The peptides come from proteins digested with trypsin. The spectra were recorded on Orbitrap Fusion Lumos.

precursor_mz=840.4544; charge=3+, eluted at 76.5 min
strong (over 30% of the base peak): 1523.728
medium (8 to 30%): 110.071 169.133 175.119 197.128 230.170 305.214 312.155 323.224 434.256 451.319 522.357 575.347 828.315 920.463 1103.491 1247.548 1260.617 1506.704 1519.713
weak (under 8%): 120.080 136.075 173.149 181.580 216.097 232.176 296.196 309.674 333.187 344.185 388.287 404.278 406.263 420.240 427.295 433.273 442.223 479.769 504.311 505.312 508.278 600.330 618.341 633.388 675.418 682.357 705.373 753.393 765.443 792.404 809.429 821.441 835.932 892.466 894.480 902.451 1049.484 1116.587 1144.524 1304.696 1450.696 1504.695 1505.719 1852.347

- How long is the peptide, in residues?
  18 amino acid residues.

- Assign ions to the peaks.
  y1 at 451.319 | y2 at 522.357 | y4 at 765.443 | y5 at 894.480 | y9 at 1304.696 | b1 at 434.256 | b3 at 618.341 | b4 at 705.373 | b5 at 792.404 | b6 at 920.463 | b8 at 1116.587 | y3-NH3 at 633.388 | b3-H2O at 600.330 | b6-H2O at 902.451 | a1 at 406.263 | a6 at 892.466 | internal PVV at 296.196 | internal PVD at 312.155 | tag ion at 305.214

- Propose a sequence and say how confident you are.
  (+304.21)-EPSSSQPVVPVDVEDQAK(+304.21), probability 0.99

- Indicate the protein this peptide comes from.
  Pre-B-cell leukemia transcription factor-interacting protein 1 (Pbxip1, Q3TVI8), residues 162 to 179.

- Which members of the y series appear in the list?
  y1, y2, y4, y5 and y9.

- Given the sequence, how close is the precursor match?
  The calculated m/z equals 840.4543; accordingly, the error equals +0.1 ppm.

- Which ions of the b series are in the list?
  b1, b3, b4, b5, b6 and b8.